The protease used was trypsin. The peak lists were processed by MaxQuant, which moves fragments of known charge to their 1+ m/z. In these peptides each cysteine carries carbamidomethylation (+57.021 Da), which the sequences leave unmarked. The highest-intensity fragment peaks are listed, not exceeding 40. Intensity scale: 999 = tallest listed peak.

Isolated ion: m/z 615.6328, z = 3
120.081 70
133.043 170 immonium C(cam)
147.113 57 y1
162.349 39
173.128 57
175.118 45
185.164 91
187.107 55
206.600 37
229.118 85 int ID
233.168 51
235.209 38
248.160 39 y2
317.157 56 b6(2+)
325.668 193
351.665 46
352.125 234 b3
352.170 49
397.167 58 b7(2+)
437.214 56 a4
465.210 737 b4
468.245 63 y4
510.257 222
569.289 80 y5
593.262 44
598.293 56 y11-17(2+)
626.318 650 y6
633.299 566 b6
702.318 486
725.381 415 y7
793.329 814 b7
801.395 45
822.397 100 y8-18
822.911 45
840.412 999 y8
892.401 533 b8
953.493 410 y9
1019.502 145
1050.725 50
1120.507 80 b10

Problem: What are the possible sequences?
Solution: [Acetyl]-GDHLPACVIDVGTGYTK
Reliability: 0.99
Also possible: -